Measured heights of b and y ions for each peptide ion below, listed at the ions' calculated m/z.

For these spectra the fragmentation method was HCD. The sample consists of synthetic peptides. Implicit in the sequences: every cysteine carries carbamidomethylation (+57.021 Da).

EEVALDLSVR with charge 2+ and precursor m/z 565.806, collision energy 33
175.119 24 y1
259.092 45 b2
274.187 3 y2
358.161 11 b3
361.219 16 y3
429.198 3 b4
474.303 58 y4
589.330 83 y5
702.414 69 y6
773.452 100 y7
872.520 51 y8

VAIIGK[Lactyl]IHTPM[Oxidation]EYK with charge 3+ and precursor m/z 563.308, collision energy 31
147.113 41 y1
171.113 100 b2
284.197 18 b3
310.176 34 y2
439.219 9 y3
461.210 5 y7++
517.752 9 y8++
586.254 1 y4
617.810 16 y9++
646.321 69 y10++
654.419 3 b6
683.307 26 y5
702.863 51 y11++
759.405 37 y12++
771.405 9 b13++
784.355 13 y6
794.924 6 y13++
921.413 28 y7
1034.498 15 y8
1291.635 4 y10

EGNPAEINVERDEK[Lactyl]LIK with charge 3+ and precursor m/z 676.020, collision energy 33
147.113 20 y1
187.071 9 b2
187.144 3 y3++
260.197 19 y2
301.114 12 b3
373.281 6 y3
487.287 1 y7++
551.809 3 y8++
573.397 6 y4
601.343 4 y9++
658.364 26 y10++
702.440 5 y5
714.906 42 y11++
779.428 61 y12++
814.946 66 y13++
817.467 2 y6
863.473 100 y14++
920.494 2 y15++
940.473 1 b16++
949.005 4 y16++
973.568 3 y7
1102.610 4 y8
1201.679 2 y9
1315.722 6 y10
1428.806 3 y11

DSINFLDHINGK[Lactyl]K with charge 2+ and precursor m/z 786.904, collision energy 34
147.113 83 y1
203.066 39 b2
316.150 30 b3
347.229 13 y2
384.722 7 y6++
404.250 32 y3
430.193 29 b4
498.777 9 y8++
518.293 63 y4
572.311 22 y9++
577.262 26 b5
629.333 31 y10++
631.377 34 y5
685.875 16 y11++
690.346 13 b6
729.391 11 y12++
768.436 83 y6
883.463 100 y7
942.432 23 b8
996.547 96 y8
1055.516 13 b9
1143.616 60 y9
1169.559 13 b10
1226.580 48 b11
1257.659 87 y10
1370.743 6 y11
1426.696 13 b12

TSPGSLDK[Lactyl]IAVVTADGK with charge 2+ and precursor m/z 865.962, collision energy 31
147.113 8 y1
189.087 10 b2
204.134 34 y2
286.140 1 b3
319.161 17 y3
343.161 2 b4
390.198 17 y4
430.193 2 b5
486.256 3 b9++
491.246 47 y5
521.774 1 b10++
543.277 2 b6
590.314 31 y6
594.827 1 y11++
620.843 1 b12++
651.369 1 y12++
689.383 22 y7
706.885 1 b14++
723.396 1 y14++
760.420 42 y8
764.399 2 b15++
771.922 100 y15++
815.438 4 y16++
858.420 2 b8
873.504 27 y9
971.504 1 b9
1042.542 2 b10
1073.620 18 y10
1141.610 1 b11
1188.647 25 y11
1240.678 1 b12
1301.731 7 y12
1388.763 6 y13
1445.785 6 y14
1542.837 3 y15

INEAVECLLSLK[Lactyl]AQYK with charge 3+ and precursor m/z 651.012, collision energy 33
147.113 15 y1
228.134 16 b2
310.176 20 y2
355.198 5 y5++
357.177 13 b3
411.740 5 y6++
428.214 16 b4
438.235 13 y3
455.256 3 y7++
509.272 44 y4
527.282 14 b5
656.325 12 b6
709.388 60 y5
822.472 31 y6
909.504 100 y7
1022.588 36 y8
1135.672 6 y9

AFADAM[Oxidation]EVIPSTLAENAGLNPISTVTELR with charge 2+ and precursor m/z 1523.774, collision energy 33
175.119 68 y1
288.203 84 y2
518.293 33 y4
623.249 27 b6
718.409 29 y6
752.292 69 b7
805.441 54 y7
851.360 89 b8
1015.578 100 y9
1129.621 54 y10
1299.727 62 y12
1370.764 43 y13
1484.807 34 y14
1684.886 37 y16

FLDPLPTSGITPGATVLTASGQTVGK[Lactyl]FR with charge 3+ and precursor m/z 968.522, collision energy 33
175.119 22 y1
261.160 10 b2
322.187 41 y2
376.187 22 b3
473.239 18 b4
522.303 17 y3
579.325 53 y4
586.324 37 b5
678.393 28 y5
683.376 3 b6
779.441 28 y6
784.424 7 b7
871.456 7 b8
907.500 27 y7
928.477 4 b9
964.521 85 y8
1041.562 16 b10
1051.553 100 y9
1122.590 61 y10
1142.609 43 b11
1159.621 3 y23++
1223.638 74 y11
1296.683 3 b13
1336.722 43 y12
1367.721 4 b14
1468.768 9 b15
1536.838 3 y14
1761.949 3 y17

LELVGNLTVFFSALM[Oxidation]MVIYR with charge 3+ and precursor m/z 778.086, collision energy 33
175.119 100 y1
243.134 22 b2
338.182 10 y2
356.218 13 b3
455.286 12 b4
471.251 16 y7++
512.308 14 b5
626.351 32 b6
739.435 49 b7